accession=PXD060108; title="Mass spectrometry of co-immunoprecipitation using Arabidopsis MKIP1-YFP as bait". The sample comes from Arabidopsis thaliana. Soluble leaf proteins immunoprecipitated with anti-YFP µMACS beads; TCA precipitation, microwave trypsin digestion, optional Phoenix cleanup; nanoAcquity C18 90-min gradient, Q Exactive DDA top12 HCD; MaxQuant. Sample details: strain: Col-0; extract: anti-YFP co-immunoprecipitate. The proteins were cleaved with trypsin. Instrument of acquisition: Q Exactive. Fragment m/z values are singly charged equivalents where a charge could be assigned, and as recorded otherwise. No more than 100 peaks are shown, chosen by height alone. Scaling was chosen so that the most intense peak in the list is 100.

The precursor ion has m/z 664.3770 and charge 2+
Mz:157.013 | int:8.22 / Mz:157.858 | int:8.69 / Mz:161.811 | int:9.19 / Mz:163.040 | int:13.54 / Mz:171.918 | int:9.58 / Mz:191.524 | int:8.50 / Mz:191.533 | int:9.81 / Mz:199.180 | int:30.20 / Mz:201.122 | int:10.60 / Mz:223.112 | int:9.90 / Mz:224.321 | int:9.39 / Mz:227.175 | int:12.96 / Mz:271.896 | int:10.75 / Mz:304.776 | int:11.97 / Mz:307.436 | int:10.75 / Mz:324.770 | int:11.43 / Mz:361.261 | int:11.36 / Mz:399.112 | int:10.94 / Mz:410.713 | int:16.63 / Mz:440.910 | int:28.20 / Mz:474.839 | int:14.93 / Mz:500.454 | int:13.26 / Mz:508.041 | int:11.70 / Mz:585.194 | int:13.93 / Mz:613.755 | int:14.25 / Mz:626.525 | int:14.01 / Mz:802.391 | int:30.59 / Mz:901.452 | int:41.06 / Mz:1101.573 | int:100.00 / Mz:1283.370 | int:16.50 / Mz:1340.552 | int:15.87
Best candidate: IISLVDNSPELK (fairly confident)
Modifications: none
Monoisotopic mass: 1326.7395 Da
Precursor error: -0.0 ppm
Intensity explained: 40%
Backbone bonds with an ion: 3 of 11
Measured neutral mass: 1326.739 Da
Stretches of unproven order: S3-L4, D6-K12
What each peak is:
y7 802.391
y8 901.452
y10 1101.573
b2 227.175
a2 199.180